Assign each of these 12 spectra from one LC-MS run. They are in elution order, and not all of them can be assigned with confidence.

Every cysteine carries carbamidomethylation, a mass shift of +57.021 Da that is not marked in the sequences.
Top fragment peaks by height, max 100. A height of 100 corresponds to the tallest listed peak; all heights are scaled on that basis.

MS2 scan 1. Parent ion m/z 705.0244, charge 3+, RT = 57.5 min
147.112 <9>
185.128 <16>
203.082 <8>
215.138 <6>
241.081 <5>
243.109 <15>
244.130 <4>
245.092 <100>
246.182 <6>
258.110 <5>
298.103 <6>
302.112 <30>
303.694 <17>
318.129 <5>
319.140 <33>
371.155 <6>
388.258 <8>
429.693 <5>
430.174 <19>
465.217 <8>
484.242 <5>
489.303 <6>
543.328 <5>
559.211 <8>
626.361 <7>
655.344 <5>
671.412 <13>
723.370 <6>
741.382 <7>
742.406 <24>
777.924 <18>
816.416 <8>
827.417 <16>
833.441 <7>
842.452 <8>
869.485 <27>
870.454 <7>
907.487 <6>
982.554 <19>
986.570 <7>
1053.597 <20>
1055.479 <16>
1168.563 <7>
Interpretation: FN(-nh3)GQEASETLAIKDHTAAVK (0.70)
Precursor neutral mass: 2112.051 Da
Peak identities:
147.112	y1
185.128	int(LA)
215.138	int(TL)
244.130	int(KD)
245.092	b2
246.182	y2
258.110	int(QE)
302.112	b3
318.129	int(SET)
388.258	y4
430.174	b4
489.303	y5
559.211	b5
626.361	y6
723.370	y7-H2O
741.382	y7
742.406	y14^2
777.924	y15^2
833.441	y16-H2O^2
842.452	y16^2
869.485	y8
982.554	y9
1053.597	y10

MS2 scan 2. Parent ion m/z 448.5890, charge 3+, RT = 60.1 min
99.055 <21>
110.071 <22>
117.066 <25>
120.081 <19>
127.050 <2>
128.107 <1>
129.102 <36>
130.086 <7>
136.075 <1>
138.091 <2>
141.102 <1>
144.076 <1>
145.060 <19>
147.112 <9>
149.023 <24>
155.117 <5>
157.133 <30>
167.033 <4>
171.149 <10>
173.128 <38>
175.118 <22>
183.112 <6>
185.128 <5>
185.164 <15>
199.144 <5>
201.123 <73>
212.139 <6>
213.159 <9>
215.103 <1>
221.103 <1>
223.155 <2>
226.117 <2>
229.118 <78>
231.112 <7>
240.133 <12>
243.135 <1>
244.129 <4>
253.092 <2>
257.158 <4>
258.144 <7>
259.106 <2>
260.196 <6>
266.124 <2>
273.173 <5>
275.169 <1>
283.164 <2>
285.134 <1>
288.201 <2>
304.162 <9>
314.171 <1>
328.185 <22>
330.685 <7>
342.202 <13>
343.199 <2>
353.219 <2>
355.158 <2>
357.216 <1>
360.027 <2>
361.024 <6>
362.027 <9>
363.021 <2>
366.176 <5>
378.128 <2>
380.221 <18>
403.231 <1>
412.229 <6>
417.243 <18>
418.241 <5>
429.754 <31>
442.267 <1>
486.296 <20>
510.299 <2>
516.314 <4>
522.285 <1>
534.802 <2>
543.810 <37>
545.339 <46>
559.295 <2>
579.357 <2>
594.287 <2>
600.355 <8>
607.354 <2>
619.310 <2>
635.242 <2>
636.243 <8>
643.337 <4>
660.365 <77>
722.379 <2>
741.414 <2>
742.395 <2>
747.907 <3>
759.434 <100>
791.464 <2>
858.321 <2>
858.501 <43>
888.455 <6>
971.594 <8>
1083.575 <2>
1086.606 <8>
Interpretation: GSIDLVVDKIER (0.99)
Bond coverage: 10 of 11; From protein: Ribosome hibernation promoting factor (raiA, A0AAX1K1E3); Precursor neutral mass: 1342.745 Da; Peptide ends: one end was not made by the enzyme
Peak identities:
117.066	a2
127.050	b2-H2O
145.060	b2
171.149	int(VV-CO)
173.128	int(SI-CO)
175.118	y1
183.112	int(SI-H2O)
185.164	int(LV-CO)
199.144	int(VV)
201.123	int(SI)
213.159	int(LV)
215.103	int(VD)
229.118	int(ID)
240.133	b3-H2O
243.135	int(IE)
244.129	int(DK)
258.144	b3
273.173	y4^2
304.162	y2
314.171	int(VVD)
328.185	int(DLV)
330.685	y5^2
342.202	int(IDL)
343.199	int(VDK)
355.158	b4-H2O
380.221	y6^2
417.243	y3
429.754	y7^2
442.267	int(VVDK)
486.296	y8^2
534.802	y9-H2O^2
543.810	y9^2
545.339	y4
600.355	y10^2
643.337	y5-NH3
660.365	y5
759.434	y6
858.501	y7
971.594	y8
1086.606	y9

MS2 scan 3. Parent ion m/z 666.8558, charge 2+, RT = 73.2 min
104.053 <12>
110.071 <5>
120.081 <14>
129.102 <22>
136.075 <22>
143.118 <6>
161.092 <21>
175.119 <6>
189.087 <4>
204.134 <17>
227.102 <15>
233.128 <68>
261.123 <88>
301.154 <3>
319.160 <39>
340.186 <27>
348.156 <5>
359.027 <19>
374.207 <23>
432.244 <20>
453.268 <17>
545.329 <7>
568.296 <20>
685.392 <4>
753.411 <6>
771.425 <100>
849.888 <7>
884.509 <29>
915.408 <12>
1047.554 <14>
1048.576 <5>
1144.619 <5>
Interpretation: TSPYLPEIIN(deam)GK (0.99)
Bond coverage: 7 of 11; From protein: Dipeptidase PepV (pepV, A0AAX1K3M4); Precursor neutral mass: 1331.697 Da
Peak identities:
129.102	y1-H2O
136.075	Imm-Y
161.092	a2
189.087	b2
204.134	y2
227.102	int(PE)
233.128	int(PY-CO)
261.123	int(PY)
319.160	y3
340.186	int(LPE)
348.156	int(SPY)
374.207	int(PYL)
432.244	y4
453.268	int(LPEI)
545.329	y5
568.296	int(PEIIN(deam))
753.411	y7-H2O
771.425	y7
884.509	y8
1144.619	y10

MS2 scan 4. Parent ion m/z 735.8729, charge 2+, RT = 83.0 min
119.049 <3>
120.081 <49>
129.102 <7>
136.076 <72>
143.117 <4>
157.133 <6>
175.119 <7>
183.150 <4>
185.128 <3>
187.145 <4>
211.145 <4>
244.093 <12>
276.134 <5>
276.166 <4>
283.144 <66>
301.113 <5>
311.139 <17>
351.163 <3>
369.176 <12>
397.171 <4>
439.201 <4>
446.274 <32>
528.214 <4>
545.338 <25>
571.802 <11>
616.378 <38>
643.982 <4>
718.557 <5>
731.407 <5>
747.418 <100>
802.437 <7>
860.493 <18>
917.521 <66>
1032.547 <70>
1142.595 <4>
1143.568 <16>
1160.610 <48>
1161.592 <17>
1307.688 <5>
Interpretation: YFQN(deam)GIMAVGLTR (0.99)
Bond coverage: 11 of 12; From protein: Glucosyltransferase-SI (gtfC, P13470); Precursor neutral mass: 1469.731 Da
Peak identities:
120.081	Imm-F
136.076	Imm-Y
175.119	y1
244.093	int(QN(deam))
276.134	int(FQ)
276.166	y2
283.144	a2
301.113	int(QN(deam)G)
311.139	b2
439.201	b3
446.274	y4
545.338	y5
571.802	y11-H2O^2
616.378	y6
747.418	y7
860.493	y8
917.521	y9
1032.547	y10
1142.595	y11-H2O
1143.568	y11-NH3
1160.610	y11
1307.688	y12

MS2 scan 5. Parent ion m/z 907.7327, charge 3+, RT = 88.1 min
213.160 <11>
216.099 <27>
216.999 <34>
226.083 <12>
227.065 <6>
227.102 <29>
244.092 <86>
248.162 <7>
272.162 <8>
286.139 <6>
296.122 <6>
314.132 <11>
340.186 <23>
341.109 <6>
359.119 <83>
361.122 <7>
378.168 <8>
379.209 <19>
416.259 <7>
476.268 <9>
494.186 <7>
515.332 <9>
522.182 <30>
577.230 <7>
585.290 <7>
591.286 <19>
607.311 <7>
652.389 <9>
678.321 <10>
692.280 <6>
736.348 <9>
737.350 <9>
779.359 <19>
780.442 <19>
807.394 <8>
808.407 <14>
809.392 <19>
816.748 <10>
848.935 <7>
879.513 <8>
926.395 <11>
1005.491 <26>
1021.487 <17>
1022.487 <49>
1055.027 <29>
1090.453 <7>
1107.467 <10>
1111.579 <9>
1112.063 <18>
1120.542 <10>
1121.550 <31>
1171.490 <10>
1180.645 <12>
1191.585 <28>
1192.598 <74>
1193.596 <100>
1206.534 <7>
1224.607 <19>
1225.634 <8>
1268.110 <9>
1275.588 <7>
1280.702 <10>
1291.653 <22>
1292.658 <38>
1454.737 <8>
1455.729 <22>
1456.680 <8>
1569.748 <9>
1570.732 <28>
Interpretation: MGTDISCNLGSTNVVNMM(ox)TSPDFGR with an M+1 precursor (0.75); MGTDISCNLGSTNVVNM(ox)MTSPDFGR with an M+1 precursor (0.10)
From protein: Ribonucleoside-diphosphate reductase (nrdE, A0AAX1K5T3); Precursor neutral mass: 2720.176 Da (M+1 peak)
Peak identities, taking the likeliest candidate:
379.209	y3
577.230	y10-H2O^2
591.286	y5
678.321	y6
779.359	y7
926.395	y8
1171.490	y10

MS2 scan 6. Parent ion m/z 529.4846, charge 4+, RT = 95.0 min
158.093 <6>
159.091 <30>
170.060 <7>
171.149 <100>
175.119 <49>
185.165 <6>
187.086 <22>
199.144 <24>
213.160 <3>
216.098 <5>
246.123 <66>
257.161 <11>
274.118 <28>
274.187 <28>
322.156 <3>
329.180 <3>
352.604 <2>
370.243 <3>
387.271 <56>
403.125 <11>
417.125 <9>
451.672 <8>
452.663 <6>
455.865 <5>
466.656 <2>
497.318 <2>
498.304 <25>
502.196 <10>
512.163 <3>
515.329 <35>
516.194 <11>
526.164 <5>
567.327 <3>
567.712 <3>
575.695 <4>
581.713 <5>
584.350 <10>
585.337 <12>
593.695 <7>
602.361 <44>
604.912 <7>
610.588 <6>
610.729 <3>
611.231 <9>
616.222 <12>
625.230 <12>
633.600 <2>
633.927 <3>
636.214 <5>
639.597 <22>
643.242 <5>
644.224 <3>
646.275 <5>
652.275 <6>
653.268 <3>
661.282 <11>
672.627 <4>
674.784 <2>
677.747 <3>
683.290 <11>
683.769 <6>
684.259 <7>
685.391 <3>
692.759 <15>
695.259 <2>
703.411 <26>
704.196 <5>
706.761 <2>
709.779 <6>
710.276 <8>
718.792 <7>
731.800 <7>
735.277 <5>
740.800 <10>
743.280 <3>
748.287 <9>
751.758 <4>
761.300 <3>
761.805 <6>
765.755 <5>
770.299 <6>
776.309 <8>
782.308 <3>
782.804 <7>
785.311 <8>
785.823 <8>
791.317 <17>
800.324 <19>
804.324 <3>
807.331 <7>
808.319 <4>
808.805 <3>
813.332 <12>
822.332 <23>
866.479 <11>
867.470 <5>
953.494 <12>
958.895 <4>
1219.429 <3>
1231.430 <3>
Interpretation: VVSWYDNEMSYTSQLVR + a calcium ion in place of two protons (+37.947 Da) (site open) (0.90)
From protein: Glyceraldehyde-3-phosphate dehydrogenase (gapC, Q8DVV3); Precursor neutral mass: 2113.909 Da
Peak identities:
158.093	y1-NH3
159.091	Imm-W
171.149	a2
175.119	y1
185.165	int(LV-CO)
199.144	b2
213.160	int(LV)
216.098	int(SQ)
246.123	int(SW-CO)
257.161	y2-NH3
274.118	int(SW)
274.187	y2
329.180	int(SQL)
370.243	y3-NH3
387.271	y3
497.318	y4-H2O
498.304	y4-NH3
515.329	y4
584.350	y5-H2O
585.337	y5-NH3
602.361	y5
674.784	y11-NH3^2
683.290	y11^2
685.391	y6-H2O
703.411	y6
731.800	y12-H2O^2
740.800	y12^2
813.332	y13-H2O^2
822.332	y13^2
866.479	y7
953.494	y8
958.895	y15^2
1231.430	b10-H2O

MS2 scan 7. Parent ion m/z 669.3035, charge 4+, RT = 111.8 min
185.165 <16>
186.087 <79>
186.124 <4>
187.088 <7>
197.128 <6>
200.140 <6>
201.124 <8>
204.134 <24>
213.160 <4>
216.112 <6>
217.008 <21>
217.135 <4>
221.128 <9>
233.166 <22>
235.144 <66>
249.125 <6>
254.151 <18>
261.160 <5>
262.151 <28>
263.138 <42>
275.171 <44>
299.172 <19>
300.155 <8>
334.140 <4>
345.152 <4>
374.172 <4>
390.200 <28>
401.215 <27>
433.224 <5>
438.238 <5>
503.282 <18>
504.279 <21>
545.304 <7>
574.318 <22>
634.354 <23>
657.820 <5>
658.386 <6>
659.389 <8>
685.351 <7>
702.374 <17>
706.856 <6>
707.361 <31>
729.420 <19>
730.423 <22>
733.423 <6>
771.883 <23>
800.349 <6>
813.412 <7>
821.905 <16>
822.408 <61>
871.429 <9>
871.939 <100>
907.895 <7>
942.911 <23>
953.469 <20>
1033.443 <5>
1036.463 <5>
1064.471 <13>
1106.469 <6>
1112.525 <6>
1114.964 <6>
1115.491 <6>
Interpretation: ANLFTGWADVDLSEEGTQQAIDAGK with a calcium ion in place of two protons (+37.947 Da) (unlocalised) (0.90)
From protein: 2,3-bisphosphoglycerate-dependent phosphoglycerate mutase (gpmA, P59161); Precursor neutral mass: 2673.185 Da
Peak identities:
186.087	b2
186.124	y2-H2O
187.088	y4-NH3^2
204.134	y2
275.171	y3
299.172	b3
300.155	int(AID)
390.200	y4
503.282	y5
574.318	y6
685.351	y7-NH3
702.374	y7
800.349	y15^2
813.412	y8-NH3
942.911	y18^2
1064.471	y20^2
1106.469	y21-NH3^2

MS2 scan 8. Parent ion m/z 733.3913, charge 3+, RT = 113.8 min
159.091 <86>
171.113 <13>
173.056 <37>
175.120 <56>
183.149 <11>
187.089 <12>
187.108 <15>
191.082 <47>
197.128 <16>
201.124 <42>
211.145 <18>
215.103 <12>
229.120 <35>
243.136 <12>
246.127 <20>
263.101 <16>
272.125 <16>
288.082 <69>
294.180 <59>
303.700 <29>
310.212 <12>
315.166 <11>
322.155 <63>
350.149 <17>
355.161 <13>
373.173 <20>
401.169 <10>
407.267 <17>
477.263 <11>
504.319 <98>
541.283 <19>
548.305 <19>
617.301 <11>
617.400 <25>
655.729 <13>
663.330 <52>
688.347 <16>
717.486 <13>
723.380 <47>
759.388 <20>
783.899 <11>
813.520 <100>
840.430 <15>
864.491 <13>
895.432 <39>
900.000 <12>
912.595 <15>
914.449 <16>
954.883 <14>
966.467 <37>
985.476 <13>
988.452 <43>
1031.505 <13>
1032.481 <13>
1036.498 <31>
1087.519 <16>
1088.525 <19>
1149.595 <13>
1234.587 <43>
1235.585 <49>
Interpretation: GDDLAAEIEEDKVPVLPIFK (0.90)
Bond coverage: 9 of 19; From protein: Phosphoribosylformylglycinamidine cyclo-ligase (purM, Q8DWL1); Precursor neutral mass: 2197.152 Da; Peptide ends: one end was not made by the enzyme
Peak identities:
173.056	b2
272.125	int(AAE)
288.082	b3
294.180	y2
310.212	int(PVL)
373.173	a4
401.169	b4
407.267	y3
504.319	y4
617.400	y5
813.520	y7
912.595	y8

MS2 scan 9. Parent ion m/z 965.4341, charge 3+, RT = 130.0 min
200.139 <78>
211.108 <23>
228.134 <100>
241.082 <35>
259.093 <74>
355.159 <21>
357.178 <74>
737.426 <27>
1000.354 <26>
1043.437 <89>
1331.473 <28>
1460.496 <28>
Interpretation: NLEPLAVNEIEVIEDSEEQEDTVEE and a sodium ion in place of a proton (+21.982 Da), position not fixed by the fragments (0.40)
Precursor neutral mass: 2893.280 Da
Peak identities:
200.139	a2
211.108	b2-NH3
228.134	b2
259.093	y2-H2O
357.178	b3
737.426	b7
1000.354	y8
1331.473	y11
1460.496	y12

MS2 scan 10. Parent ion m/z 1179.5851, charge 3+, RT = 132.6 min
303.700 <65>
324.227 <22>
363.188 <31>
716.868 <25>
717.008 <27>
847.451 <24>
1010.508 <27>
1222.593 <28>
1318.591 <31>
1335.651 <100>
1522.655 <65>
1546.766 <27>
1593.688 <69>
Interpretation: LPWLAEHYPDLPIIANVAGFSNEEYAYVSEK with an M+1 precursor (0.85)
Bond coverage: 9 of 30; From protein: Dihydroorotate dehydrogenase (pyrDB, Q8DTV0); Precursor neutral mass: 3535.733 Da (M+1 peak)
Peak identities:
324.227	int(LPI)
363.188	y3
716.868	b12^2
847.451	b7
1010.508	b8
1222.593	b10
1318.591	y11
1335.651	b11
1522.655	y13
1593.688	y14

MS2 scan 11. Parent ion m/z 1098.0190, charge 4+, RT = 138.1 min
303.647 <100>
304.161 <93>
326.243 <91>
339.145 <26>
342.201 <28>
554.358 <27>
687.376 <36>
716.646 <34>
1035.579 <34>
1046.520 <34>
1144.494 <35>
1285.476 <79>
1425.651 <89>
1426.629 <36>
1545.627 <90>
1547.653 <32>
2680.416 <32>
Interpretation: VILLDPAGQQFNQSYAEDLAQEGELIFICGHYEGYDER with an M+1 precursor (0.55)
Precursor neutral mass: 4388.047 Da (M+1 peak)
Peak identities:
304.161	y2
326.243	b3
342.201	int(LLD)
554.358	b5
1035.579	b10
1285.476	y10
1545.627	y12

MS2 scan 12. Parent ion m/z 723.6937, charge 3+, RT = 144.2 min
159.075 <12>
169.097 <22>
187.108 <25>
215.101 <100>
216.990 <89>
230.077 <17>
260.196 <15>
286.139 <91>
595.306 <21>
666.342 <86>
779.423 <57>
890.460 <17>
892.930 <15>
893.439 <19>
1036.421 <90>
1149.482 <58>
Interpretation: VDAVDNVDADLLQIAGDYLK plus a sodium ion in place of a proton (+21.982 Da), site not determined (0.40)
Precursor neutral mass: 2168.059 Da
Peak identities:
187.108	a2
215.101	b2
260.196	y2
286.139	b3
595.306	y5
666.342	y6
779.423	y7
890.460	y8-NH3
892.930	y16^2
893.439	y16^2 isotope
1036.421	b10
1149.482	b11

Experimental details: Source species: Streptococcus mutans serotype C. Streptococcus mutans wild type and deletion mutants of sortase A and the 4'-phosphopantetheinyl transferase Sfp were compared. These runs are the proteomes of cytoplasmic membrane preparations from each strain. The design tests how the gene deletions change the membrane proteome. Sample conditions: material: cytoplasmic membrane; medium: Terleckyj defined medium; genotype: sfp deletion. Proteolysis was carried out with trypsin. Instrument | Q Exactive HF.